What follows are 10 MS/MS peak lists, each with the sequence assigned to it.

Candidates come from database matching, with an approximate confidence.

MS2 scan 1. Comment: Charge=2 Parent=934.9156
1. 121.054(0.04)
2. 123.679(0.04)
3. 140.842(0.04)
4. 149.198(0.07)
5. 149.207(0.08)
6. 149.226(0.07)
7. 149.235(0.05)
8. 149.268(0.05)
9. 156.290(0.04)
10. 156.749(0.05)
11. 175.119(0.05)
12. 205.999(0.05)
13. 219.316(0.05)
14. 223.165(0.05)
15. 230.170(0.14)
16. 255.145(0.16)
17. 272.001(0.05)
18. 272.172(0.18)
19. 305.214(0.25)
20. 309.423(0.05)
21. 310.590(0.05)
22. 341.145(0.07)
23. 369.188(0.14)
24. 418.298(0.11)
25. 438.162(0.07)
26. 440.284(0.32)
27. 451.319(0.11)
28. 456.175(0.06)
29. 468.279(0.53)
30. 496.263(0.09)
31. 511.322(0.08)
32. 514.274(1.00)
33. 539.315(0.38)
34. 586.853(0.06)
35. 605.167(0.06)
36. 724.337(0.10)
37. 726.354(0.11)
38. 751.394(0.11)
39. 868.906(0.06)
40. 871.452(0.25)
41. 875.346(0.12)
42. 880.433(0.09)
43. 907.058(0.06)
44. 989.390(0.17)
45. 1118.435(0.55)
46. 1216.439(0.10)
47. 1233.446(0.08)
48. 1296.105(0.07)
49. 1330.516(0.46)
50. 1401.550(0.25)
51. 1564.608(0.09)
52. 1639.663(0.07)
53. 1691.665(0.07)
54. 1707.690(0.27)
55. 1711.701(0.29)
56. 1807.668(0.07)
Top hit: [+304.2071]-YAPDENC[+45.9877]PDQNPR - 0.90
Source protein: Cell surface hyaluronidase (Cemip2, Q5FWI3); Protein positions: 107-119; Protein's organism: Mus musculus
Fragment assignments:
175.12: y1 +R
272.17: y2 +P
514.27: y4 +QN
726.35: y6 +PD
875.35: y7 +C[+45.9877]
989.39: y8 +N
1118.44: y9 +E
1330.52: y11 +PD
1401.55: y12 +A
468.28: b1 +[+304.2071]-Y
539.32: b2 +A
751.39: b4 +PD
880.43: b5 +E
255.15: y2-NH3
369.19: y3-NH3
496.26: y4-H2O
1216.44: y10-NH3
440.28: a1
511.32: a2
341.15: PDQ internal
456.18: PDEN internal
605.17: PDENC[+45.9877] internal
305.21: tag ion

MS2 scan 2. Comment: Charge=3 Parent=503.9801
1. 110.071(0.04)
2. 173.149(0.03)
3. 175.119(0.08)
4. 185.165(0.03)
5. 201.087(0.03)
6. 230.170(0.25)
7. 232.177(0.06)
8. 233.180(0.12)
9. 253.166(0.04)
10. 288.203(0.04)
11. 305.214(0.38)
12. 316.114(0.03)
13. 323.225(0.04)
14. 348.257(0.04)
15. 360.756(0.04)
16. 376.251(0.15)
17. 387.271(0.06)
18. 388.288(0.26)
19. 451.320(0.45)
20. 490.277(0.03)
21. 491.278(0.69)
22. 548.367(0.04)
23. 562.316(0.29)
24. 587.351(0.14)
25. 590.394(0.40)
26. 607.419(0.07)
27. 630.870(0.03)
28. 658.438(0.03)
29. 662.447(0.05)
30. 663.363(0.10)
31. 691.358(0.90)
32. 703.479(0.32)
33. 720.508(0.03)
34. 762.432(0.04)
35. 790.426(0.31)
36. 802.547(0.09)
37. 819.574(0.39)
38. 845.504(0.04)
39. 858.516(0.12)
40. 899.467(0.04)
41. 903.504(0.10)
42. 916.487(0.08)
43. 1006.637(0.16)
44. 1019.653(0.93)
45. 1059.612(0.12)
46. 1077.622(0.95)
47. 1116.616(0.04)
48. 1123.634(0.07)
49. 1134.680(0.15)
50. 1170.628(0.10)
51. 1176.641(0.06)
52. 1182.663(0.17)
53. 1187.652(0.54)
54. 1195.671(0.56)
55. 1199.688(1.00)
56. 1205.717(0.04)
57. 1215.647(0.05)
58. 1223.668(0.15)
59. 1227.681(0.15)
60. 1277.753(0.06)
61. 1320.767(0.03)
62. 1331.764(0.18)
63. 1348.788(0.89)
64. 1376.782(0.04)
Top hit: [TMTpro]-ADAEVLRK[TMTpro] - 0.99
PTMs: a TMTpro tag on the N-terminus and a TMTpro tag on K8; Intensity explained: 47%; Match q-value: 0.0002; Source protein: Annexin A5 (Anxa5, P48036); Protein positions: 17-24; Protein's organism: Mus musculus
Fragment assignments:
451.32: y1 +K[TMTpro]
607.42: y2 +R
720.51: y3 +L
360.76: y3++
819.57: y4 +V
1019.65: y6 +AE
1134.68: y7 +D
376.25: b1 +[TMTpro]-A
491.28: b2 +D
562.32: b3 +A
691.36: b4 +E
790.43: b5 +V
903.50: b6 +L
1059.61: b7 +R
590.39: y2-NH3
703.48: y3-NH3
802.55: y4-NH3
348.26: a1
663.36: a4
762.43: a5
201.09: AE internal
316.11: DAE internal
305.21: tag ion

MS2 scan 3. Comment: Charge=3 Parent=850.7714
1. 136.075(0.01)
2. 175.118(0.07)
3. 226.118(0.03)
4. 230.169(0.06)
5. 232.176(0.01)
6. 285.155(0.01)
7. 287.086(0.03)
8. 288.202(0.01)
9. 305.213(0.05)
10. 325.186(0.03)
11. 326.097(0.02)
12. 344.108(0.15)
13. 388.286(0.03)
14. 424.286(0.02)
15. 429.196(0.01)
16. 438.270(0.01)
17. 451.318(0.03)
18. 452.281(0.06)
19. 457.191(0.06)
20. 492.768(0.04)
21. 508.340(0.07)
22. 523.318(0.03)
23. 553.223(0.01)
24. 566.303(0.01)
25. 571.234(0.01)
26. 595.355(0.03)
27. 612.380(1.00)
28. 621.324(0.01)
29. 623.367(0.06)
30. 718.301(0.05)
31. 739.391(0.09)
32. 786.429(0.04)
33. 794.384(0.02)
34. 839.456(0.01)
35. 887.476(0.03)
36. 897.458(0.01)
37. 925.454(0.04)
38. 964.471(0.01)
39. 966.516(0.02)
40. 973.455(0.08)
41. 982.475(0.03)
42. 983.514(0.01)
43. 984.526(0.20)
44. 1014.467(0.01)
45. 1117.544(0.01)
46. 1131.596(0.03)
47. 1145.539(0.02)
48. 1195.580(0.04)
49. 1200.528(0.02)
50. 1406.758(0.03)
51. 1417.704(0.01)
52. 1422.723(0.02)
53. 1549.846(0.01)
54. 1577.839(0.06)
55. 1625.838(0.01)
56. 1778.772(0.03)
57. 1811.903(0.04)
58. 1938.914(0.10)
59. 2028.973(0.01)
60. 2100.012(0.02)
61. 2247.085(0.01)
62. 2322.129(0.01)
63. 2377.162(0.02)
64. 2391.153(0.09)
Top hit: [+304.2071]-FATDGEGYK[+304.2071]PC[+45.9877]DPQVIR - 0.90
Source protein: Spectrin beta chain, non-erythrocytic 1 (Sptbn1, Q62261); Protein positions: 594-610; Protein's organism: Mus musculus
Fragment assignments:
175.12: y1 +R
288.20: y2 +I
612.38: y5 +PQV
973.46: y8 +PC[+45.9877]D
1625.84: y11 +GYK[+304.2071]
1811.90: y13 +GE
452.28: b1 +[+304.2071]-F
523.32: b2 +A
739.39: b4 +TD
925.45: b6 +GE
982.48: b7 +G
1145.54: b8 +Y
1577.84: b9 +K[+304.2071]
1938.91: b12 +PC[+45.9877]D
595.36: y5-NH3
897.46: y13-H2O++
964.47: b7-H2O
424.29: a1
1117.54: a8
1549.85: a9
226.12: PQ internal
325.19: PQV internal
438.27: PQVI internal
794.38: K[+304.2071]PC[+45.9877]D internal
136.08: immonium Y
305.21: tag ion

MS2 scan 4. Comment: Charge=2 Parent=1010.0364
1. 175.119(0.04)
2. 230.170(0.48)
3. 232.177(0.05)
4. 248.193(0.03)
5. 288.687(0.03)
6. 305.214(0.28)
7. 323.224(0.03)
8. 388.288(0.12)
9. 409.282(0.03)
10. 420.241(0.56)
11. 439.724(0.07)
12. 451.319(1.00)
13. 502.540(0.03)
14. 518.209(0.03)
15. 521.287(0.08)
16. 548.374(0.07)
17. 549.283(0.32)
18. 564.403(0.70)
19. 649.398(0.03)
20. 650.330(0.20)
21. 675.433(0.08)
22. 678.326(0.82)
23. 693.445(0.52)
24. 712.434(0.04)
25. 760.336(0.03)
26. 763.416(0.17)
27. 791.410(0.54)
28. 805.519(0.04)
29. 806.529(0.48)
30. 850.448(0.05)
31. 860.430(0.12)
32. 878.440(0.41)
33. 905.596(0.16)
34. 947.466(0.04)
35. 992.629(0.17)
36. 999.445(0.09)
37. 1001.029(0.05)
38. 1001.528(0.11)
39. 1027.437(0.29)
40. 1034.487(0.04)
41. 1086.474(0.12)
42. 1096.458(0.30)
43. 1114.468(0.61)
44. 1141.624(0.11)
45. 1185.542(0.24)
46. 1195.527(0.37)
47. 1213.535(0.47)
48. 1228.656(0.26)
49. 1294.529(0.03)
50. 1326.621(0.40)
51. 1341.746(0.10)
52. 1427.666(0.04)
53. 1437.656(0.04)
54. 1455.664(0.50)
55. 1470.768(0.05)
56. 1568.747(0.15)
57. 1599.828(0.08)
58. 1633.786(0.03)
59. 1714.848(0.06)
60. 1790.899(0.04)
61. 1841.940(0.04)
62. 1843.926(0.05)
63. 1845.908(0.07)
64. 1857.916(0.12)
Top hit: [+304.2071]-DEELSC[+45.9877]SVLELK[+304.2071] - 0.90
Fragment assignments:
451.32: y1 +K[+304.2071]
564.40: y2 +L
693.45: y3 +E
806.53: y4 +L
905.60: y5 +V
992.63: y6 +S
1141.62: y7 +C[+45.9877]
1228.66: y8 +S
1341.75: y9 +L
1599.83: y11 +EE
420.24: b1 +[+304.2071]-D
549.28: b2 +E
678.33: b3 +E
791.41: b4 +L
878.44: b5 +S
1027.44: b6 +C[+45.9877]
1114.47: b7 +S
1213.54: b8 +V
1326.62: b9 +L
1455.66: b10 +E
1568.75: b11 +L
675.43: y3-H2O
860.43: b5-H2O
1096.46: b7-H2O
1195.53: b8-H2O
1437.66: b10-H2O
521.29: a2
650.33: a3
763.42: a4
850.45: a5
999.45: a6
1086.47: a7
1185.54: a8
1427.67: a10
1001.03: p-H2O++
1001.53: p-NH3++
305.21: tag ion

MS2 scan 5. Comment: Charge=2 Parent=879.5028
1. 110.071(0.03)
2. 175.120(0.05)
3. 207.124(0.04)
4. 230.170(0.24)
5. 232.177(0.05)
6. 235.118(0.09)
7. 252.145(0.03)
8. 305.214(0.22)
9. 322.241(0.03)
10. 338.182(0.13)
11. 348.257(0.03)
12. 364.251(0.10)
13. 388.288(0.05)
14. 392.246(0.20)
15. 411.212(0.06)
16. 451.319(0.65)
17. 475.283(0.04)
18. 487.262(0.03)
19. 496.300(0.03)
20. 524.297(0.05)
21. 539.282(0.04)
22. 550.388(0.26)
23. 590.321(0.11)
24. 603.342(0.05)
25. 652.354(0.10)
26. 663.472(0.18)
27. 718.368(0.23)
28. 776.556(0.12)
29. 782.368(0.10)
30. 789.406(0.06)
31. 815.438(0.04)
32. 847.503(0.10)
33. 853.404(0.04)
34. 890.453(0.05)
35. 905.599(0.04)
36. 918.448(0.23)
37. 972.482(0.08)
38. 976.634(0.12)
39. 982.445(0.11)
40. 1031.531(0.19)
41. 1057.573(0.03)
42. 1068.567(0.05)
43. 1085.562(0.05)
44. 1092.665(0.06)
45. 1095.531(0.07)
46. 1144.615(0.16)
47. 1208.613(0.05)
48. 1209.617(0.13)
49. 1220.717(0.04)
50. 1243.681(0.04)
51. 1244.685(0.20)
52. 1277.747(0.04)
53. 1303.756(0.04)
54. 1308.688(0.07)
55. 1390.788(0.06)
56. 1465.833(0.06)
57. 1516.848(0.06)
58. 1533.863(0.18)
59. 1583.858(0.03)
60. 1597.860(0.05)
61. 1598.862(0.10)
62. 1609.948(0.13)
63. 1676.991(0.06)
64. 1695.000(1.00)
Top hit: [TMTpro]-SM[Oxidation]QDAELLVK[TMTpro] - 0.99
PTMs: a TMTpro tag on the N-terminus, oxidation on M2 and a TMTpro tag on K10; Intensity explained: 47%; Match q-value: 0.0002; Source protein: Microtubule-actin cross-linking factor 1, isoforms 1/2/3/4 (Macf1, Q9QXZ0); Protein positions: 1165-1174; Protein's organism: Mus musculus
Fragment assignments:
451.32: y1 +K[TMTpro]
550.39: y2 +V
663.47: y3 +L
776.56: y4 +L
905.60: y5 +E
976.63: y6 +A
392.25: b1 +[TMTpro]-S
539.28: b2 +M[Oxidation]
782.37: b4 +QD
853.40: b5 +A
982.45: b6 +E
1095.53: b7 +L
1208.61: b8 +L
475.28: b2-CH4SO
603.34: b3-CH4SO
718.37: b4-CH4SO
789.41: b5-CH4SO
918.45: b6-CH4SO
1031.53: b7-CH4SO
1144.62: b8-CH4SO
1243.68: b9-CH4SO
364.25: a1
847.50: p-CH4SO++
305.21: tag ion

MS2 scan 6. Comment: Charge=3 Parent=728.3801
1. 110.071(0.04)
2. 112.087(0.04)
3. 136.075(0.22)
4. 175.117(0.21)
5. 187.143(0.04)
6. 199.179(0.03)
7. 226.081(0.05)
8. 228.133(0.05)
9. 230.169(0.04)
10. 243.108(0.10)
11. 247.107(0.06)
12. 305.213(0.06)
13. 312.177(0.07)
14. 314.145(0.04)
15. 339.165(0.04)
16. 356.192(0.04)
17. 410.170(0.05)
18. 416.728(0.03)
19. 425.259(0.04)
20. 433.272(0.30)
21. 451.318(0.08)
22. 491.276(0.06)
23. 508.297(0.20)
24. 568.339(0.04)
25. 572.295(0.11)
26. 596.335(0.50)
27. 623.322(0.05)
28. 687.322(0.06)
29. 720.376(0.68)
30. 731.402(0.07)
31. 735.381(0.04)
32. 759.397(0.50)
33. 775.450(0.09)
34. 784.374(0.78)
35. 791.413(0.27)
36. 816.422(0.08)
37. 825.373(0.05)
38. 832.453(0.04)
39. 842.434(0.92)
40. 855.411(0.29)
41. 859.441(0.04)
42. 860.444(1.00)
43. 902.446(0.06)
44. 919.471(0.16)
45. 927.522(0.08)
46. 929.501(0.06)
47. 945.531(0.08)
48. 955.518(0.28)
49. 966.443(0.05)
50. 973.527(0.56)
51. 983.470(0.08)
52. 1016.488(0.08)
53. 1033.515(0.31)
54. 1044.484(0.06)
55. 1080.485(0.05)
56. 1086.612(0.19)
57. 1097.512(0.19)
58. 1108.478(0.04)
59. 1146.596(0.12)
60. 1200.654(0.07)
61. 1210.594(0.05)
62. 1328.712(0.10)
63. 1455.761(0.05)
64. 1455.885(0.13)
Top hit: [TMTpro]-QYYTLLNQAPDM[Oxidation]LHR - 0.99
PTMs: a TMTpro tag on the N-terminus and oxidation on M12; Intensity explained: 87%; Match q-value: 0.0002; Source protein: Ras GTPase-activating protein-binding protein 1 (G3bp1, P97855); Protein positions: 18-32; Protein's organism: Mus musculus
Fragment assignments:
175.12: y1 +R
312.18: y2 +H
425.26: y3 +L
572.30: y4 +M[Oxidation]
687.32: y5 +D
784.37: y6 +P
855.41: y7 +A
983.47: y8 +Q
1097.51: y9 +N
1210.59: y10 +L
433.27: b1 +[TMTpro]-Q
596.34: b2 +Y
759.40: b3 +Y
860.44: b4 +T
973.53: b5 +L
1086.61: b6 +L
1200.65: b7 +N
1328.71: b8 +Q
508.30: y4-CH4SO
623.32: y5-CH4SO
720.38: y6-CH4SO
791.41: y7-CH4SO
919.47: y8-CH4SO
966.44: y8-NH3
1033.52: y9-CH4SO
1080.49: y9-NH3
1146.60: y10-CH4SO
842.43: b4-H2O
955.52: b5-H2O
568.34: a2
731.40: a3
832.45: a4
945.53: a5
228.13: LN internal
243.11: NQ internal
314.15: NQA internal
356.19: LNQ internal
110.07: immonium H
112.09: immonium R-NH3
136.08: immonium Y
305.21: tag ion

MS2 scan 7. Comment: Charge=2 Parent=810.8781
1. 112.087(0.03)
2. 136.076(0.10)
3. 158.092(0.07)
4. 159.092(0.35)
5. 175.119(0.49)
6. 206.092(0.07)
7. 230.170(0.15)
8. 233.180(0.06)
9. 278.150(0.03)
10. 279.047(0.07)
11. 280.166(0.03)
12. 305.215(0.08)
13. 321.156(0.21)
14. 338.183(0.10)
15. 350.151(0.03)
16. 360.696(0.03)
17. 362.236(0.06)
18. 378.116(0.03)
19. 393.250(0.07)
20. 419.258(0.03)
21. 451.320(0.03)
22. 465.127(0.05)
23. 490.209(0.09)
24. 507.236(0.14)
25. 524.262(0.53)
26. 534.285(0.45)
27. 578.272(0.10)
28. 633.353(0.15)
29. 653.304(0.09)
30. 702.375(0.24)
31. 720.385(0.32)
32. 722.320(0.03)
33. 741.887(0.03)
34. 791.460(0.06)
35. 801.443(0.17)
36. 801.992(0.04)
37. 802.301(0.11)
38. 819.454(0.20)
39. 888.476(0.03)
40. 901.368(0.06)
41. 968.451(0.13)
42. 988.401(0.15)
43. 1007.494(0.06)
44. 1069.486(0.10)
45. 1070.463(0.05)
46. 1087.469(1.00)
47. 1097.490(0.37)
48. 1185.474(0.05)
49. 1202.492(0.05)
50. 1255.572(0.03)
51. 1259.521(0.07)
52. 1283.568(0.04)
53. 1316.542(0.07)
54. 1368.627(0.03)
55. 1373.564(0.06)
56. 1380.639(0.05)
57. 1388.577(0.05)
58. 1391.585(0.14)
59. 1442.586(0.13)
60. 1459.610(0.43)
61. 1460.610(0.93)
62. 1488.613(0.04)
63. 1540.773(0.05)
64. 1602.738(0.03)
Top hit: [+304.2071]-GGDVSVC[+45.9877]EWYR - 0.90
Source protein: Cytochrome c oxidase subunit 6B1 (Cox6b1, P56391); Protein positions: 48-58; Protein's organism: Mus musculus
Fragment assignments:
175.12: y1 +R
338.18: y2 +Y
524.26: y3 +W
653.30: y4 +E
802.30: y5 +C[+45.9877]
901.37: y6 +V
988.40: y7 +S
1087.47: y8 +V
1202.49: y9 +D
1259.52: y10 +G
362.24: b1 +[+304.2071]-G
419.26: b2 +G
534.29: b3 +D
633.35: b4 +V
720.39: b5 +S
819.45: b6 +V
968.45: b7 +C[+45.9877]
1097.49: b8 +E
1283.57: b9 +W
158.09: y1-NH3
321.16: y2-NH3
507.24: y3-NH3
1185.47: y9-NH3
702.38: b5-H2O
801.44: b6-H2O
791.46: a6
1255.57: a9
279.05: C[+45.9877]E internal
350.15: WY internal
378.12: VC[+45.9877]E internal
465.13: C[+45.9877]EW internal
112.09: immonium R-NH3
136.08: immonium Y
159.09: immonium W
305.22: tag ion

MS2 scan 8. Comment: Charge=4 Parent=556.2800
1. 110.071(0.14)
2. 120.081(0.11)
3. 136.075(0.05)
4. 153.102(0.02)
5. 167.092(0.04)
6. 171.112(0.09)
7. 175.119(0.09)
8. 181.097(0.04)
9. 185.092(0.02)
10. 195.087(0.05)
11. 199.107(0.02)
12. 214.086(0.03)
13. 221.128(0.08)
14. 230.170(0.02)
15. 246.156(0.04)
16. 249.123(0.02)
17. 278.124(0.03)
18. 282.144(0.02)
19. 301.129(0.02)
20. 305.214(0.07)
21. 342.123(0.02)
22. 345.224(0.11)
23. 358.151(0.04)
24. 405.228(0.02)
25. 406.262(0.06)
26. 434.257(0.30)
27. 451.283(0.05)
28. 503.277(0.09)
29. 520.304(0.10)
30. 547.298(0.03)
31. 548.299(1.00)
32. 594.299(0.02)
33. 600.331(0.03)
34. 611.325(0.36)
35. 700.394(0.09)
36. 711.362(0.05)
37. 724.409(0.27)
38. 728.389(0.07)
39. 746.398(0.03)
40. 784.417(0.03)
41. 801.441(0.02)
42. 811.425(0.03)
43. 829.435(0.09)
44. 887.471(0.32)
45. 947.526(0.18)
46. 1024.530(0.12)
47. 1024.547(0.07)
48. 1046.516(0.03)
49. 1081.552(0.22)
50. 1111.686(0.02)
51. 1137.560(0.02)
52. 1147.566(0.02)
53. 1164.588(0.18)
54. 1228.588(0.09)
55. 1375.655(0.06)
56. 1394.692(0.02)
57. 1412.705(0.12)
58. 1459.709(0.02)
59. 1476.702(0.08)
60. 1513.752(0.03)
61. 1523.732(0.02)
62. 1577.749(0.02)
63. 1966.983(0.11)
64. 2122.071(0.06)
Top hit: [TMTpro]-ENPTTFM[Oxidation]GHYLHEVAR - 0.99
PTMs: a TMTpro tag on the N-terminus and oxidation on M7; Intensity explained: 80%; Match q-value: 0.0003; Source protein: Albumin (Alb, P07724); Protein positions: 153-168; Protein's organism: Mus musculus
Fragment assignments:
175.12: y1 +R
246.16: y2 +A
345.22: y3 +V
611.33: y5 +HE
724.41: y6 +L
887.47: y7 +Y
1024.53: y8 +H
1081.55: y9 +G
1228.59: y10 +M[Oxidation]
1375.66: y11 +F
1476.70: y12 +T
1577.75: y13 +T
434.26: b1 +[TMTpro]-E
548.30: b2 +N
746.40: b4 +PT
594.30: y5-NH3
1164.59: y10-CH4SO
1412.71: y12-CH4SO
1513.75: y13-CH4SO
728.39: b4-H2O
829.44: b5-H2O
406.26: a1
520.30: a2
167.09: GH-CO internal
171.11: VA internal
181.10: PT-H2O internal
195.09: GH internal
199.11: PT internal
221.13: TF-CO internal
249.12: TF internal
301.13: HY internal
342.12: M[Oxidation]GH internal
358.15: GHY internal
110.07: immonium H
120.08: immonium F
136.08: immonium Y
305.21: tag ion

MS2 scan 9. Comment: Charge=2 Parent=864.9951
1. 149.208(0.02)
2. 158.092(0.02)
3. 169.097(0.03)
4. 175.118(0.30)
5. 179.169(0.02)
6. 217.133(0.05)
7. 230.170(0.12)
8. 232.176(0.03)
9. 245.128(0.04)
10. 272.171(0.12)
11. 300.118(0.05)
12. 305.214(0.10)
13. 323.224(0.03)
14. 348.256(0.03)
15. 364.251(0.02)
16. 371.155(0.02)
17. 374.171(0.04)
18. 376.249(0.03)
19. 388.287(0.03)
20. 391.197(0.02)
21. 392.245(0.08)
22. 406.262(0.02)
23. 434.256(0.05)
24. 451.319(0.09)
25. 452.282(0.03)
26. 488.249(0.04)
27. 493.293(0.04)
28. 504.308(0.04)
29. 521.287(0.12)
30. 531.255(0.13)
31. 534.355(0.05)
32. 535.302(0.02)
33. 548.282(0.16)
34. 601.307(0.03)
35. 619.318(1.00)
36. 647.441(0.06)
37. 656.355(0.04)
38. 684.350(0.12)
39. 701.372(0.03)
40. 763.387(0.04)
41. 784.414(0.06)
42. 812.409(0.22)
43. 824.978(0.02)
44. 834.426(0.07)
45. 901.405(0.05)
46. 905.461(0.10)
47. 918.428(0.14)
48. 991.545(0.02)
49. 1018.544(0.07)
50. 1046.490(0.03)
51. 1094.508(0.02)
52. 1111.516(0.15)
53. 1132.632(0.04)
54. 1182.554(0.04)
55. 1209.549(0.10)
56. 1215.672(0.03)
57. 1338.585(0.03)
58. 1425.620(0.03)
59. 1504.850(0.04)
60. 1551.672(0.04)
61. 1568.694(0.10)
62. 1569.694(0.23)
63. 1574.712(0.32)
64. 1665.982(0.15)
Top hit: [TMTpro]-ETNNAAIIM[Oxidation]K[TMTpro] - 0.90
PTMs: a TMTpro tag on the N-terminus, oxidation on M9 and a TMTpro tag on K10; Intensity explained: 13%; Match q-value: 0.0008; Source protein: Glia maturation factor gamma (Gmfg, Q9ERL7); Protein positions: 26-35; Protein's organism: Mus musculus
Fragment assignments:
451.32: y1 +K[TMTpro]
434.26: b1 +[TMTpro]-E
535.30: b2 +T
763.39: b4 +NN
834.43: b5 +A
905.46: b6 +A
1018.54: b7 +I
534.36: y2-CH4SO
647.44: y3-CH4SO
406.26: a1
305.21: tag ion

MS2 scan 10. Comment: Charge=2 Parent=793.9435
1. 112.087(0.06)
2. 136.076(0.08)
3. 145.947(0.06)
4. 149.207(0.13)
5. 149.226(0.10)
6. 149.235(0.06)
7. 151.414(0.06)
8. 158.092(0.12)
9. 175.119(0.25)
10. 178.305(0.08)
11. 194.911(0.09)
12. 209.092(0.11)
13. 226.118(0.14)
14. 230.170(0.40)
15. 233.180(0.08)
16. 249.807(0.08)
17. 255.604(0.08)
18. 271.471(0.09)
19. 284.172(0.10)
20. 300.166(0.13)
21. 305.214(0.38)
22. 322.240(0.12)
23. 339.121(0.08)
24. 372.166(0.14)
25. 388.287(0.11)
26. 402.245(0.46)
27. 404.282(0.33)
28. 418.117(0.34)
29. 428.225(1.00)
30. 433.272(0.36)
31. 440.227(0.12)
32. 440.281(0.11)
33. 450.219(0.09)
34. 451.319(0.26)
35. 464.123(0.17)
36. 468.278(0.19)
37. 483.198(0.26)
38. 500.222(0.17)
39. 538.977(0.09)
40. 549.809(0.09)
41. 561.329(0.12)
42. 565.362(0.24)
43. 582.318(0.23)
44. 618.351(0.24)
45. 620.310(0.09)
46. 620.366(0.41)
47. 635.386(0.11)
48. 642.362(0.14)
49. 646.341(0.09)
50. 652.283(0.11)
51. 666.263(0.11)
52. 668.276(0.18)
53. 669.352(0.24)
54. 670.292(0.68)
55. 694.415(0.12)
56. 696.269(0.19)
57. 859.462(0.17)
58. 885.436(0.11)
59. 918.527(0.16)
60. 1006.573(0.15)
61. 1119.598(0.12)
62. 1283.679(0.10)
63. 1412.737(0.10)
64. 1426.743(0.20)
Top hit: [TMTpro]-YNSPQQNK[TMTpro] - 0.90
PTMs: a TMTpro tag on the N-terminus and a TMTpro tag on K8; Intensity explained: 17%; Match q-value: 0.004; Source protein: Unconventional myosin-Va (Myo5c, E9Q1F5); Protein positions: 1467-1474; Protein's organism: Mus musculus
Fragment assignments:
451.32: y1 +K[TMTpro]
565.36: y2 +N
918.53: y5 +PQQ
1119.60: y7 +NS
468.28: b1 +[TMTpro]-Y
582.32: b2 +N
669.35: b3 +S
440.28: a1
136.08: immonium Y
305.21: tag ion

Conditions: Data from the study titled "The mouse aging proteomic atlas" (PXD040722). The analysed material came from Mus musculus. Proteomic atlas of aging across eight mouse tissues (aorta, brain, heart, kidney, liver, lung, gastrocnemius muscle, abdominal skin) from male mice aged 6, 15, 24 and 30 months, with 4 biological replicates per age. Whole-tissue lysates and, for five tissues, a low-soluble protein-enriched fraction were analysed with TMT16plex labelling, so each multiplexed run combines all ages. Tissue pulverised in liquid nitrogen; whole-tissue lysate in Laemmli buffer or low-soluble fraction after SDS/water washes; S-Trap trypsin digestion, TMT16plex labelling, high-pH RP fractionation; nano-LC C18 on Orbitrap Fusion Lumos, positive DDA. Digestion enzyme: trypsin. The spectra were recorded on Orbitrap Fusion Lumos.